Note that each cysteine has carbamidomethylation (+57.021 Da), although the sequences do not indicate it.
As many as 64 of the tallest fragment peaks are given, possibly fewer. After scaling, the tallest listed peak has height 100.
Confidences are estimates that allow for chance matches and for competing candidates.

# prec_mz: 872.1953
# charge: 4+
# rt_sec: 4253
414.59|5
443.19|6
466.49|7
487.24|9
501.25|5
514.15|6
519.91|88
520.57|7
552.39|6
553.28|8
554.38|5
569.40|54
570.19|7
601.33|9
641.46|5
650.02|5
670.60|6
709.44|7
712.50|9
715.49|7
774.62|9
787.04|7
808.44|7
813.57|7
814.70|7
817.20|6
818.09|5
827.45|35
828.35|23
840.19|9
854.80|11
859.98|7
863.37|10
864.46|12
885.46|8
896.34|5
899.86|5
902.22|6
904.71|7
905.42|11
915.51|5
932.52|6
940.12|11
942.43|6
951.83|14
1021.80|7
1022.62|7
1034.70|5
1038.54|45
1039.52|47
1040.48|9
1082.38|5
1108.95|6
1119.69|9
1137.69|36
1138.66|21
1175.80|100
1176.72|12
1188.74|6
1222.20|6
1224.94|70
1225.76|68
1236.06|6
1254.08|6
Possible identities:
1) AGKPAQESDLIDVDALLAAYHGIVPNPENPDQK (prob. 90%)
Formula: C153H241N41O52
Calculated mass: 3484.7474 Da
Explained intensity: 45%
Protein: Phosphoglucomutase (L860_03985, A0A9X5R1A4)
Residues: 6-38
Measured neutral mass: 3484.752 Da
Stretches of unproven order: A1-Q6, E7-I11, D12-A18, Y20-I23, P25-N26, P27-E28, P30-K33
Peak identities: y9²⁺ (519.91), b24²⁺ (1224.94), y10²⁺ (569.40), y9 (1038.54), y10 (1137.69), y7 (827.45), y7 M+1 (828.35), y10 M+1 (1138.66), b19²⁺ (940.12), y4 (487.24), y15²⁺ (840.19), y10-H2O (1119.69), y5 (601.33), b6 (553.28), b18²⁺ (904.71), y22²⁺ (1188.74)

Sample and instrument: The specimen is from Cutibacterium granulosum DSM 20700. The digestion used trypsin. Setup: Orbitrap Fusion Lumos, CID. Fragment m/z values are accurate only to about 0.5.